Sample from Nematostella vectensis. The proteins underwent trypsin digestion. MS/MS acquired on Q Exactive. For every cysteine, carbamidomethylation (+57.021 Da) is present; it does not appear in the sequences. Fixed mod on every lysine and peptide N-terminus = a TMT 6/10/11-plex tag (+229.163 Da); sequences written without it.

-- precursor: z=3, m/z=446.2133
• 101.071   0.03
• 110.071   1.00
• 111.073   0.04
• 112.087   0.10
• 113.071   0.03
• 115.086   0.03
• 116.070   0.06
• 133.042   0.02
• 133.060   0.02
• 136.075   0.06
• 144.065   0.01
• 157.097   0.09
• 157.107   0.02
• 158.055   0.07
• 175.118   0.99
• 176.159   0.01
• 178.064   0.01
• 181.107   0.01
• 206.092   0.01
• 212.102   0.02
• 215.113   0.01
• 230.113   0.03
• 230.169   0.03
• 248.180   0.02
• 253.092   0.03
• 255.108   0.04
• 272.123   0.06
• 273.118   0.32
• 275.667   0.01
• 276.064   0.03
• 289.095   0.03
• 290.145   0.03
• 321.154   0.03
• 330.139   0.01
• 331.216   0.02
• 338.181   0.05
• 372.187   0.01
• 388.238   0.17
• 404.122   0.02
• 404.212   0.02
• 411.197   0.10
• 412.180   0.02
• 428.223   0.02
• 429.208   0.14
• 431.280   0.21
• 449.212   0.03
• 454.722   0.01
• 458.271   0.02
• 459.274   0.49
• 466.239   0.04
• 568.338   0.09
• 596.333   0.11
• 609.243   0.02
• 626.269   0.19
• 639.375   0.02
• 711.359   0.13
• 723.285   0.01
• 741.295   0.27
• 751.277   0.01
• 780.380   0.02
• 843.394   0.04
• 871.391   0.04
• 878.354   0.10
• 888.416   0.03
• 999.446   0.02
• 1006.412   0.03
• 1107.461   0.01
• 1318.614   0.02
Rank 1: TGAHN[Deamidated]CQYR
Confidence: 0.99
Other contenders: none close
Chemical formula: C52[13C]4H86N17[15N]O18S | Precursor mass error: -0.9 ppm | Share of listed intensity explained: 76% | Bond coverage: 8 of 8 | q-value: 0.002 | From protein: Uncharacterized protein (NEMVEDRAFT_v1g212, A7SBZ1) | Residues whose order the peaks leave open: none
What each peak is: 175.118 [y1], 338.181 [y2], 466.239 [y3], 626.269 [y4], 741.295 [y5], 878.354 [y6], 1006.412 [y8], 331.216 [b1], 388.238 [b2], 459.274 [b3], 596.333 [b4], 711.359 [b5], 871.391 [b6], 999.446 [b7], 157.107 [y1-H2O], 321.154 [y2-NH3], 449.212 [y3-NH3], 609.243 [y4-NH3], 431.280 [a3], 568.338 [a4], 843.394 [a6], 253.092 [HN[Deamidated] internal], 276.064 [N[Deamidated]C internal], 289.095 [CQ internal], 404.122 [N[Deamidated]CQ internal], 101.071 [imm Q], 110.071 [imm H], 112.087 [imm R-NH3], 133.042 [imm C(cam)], 136.075 [imm Y], 230.169 [cleaved tag], 111.073 [imm H isotope]